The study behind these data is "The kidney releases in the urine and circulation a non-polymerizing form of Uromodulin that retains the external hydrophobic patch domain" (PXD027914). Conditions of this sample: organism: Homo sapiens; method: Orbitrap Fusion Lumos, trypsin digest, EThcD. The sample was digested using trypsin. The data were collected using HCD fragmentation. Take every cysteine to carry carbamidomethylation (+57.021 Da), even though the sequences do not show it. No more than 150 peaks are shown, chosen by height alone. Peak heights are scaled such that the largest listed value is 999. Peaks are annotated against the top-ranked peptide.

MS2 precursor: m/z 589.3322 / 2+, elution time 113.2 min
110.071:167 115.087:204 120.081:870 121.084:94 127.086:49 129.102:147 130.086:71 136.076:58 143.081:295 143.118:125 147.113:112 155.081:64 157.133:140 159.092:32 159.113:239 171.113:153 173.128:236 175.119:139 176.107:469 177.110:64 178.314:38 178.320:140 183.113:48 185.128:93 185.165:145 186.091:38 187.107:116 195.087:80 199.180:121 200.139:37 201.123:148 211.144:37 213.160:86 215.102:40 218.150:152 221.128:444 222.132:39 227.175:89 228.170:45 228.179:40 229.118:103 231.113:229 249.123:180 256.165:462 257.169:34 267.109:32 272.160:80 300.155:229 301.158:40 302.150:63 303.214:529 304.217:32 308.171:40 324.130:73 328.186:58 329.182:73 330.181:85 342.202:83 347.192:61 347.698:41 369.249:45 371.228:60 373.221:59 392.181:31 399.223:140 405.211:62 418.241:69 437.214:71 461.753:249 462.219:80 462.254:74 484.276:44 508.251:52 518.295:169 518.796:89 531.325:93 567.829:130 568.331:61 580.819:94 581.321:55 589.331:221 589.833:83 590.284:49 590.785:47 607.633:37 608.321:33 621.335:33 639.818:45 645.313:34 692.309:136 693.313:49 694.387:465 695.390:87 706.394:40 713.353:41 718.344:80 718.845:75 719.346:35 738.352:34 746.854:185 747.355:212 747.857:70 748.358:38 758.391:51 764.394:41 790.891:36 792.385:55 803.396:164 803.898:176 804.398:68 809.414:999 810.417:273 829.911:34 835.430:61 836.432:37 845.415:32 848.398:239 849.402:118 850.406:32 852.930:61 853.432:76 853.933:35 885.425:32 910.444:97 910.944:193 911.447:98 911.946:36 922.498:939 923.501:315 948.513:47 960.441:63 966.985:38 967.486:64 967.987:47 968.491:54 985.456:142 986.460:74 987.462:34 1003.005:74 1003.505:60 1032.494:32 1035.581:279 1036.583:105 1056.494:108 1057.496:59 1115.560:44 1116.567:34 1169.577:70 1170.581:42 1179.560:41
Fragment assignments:
- y1 +R, 175.119
- y2 +K, 303.214
- y3 +D, 418.241
- y4 +L, 531.325
- y5 +Y, 694.387
- y6 +D, 809.414
- y6^2, 405.211
- y7 +I, 922.498
- y7^2, 461.753
- y8 +I, 1035.581
- y8^2, 518.295
- b1 +(carb)-V, 143.081
- b2 +I, 256.165
- b3 +I, 369.249
- b4 +D, 484.276
- y6-NH3, 792.385
- a1, 115.087
- a2, 228.170
- parent-NH3^2, 580.819
- parent^2, 589.331
- int(IID), 342.202
- int(IDY), 392.181
- imm(Y), 136.076
- b2+i, 257.169
- y2+i, 304.217
- y7^2+i, 462.254
- y8^2+i, 518.796
- parent-NH3^2+i, 581.321
- parent^2+i, 589.833
- y5+i, 695.390
- y6+i, 810.417
- y7+i, 923.501
- y8+i, 1036.583
Likeliest peptide: (carb)-VIIDYLDKR
Assignment confidence: fairly high, 85%
Other possibilities: none found
Modified residues: carbamylation on the N-terminus; Elemental formula: C53H88N14O16; Calculated mass: 1176.6503 Da; Matched intensity: 38%; Backbone bonds with an ion: 8 of 8; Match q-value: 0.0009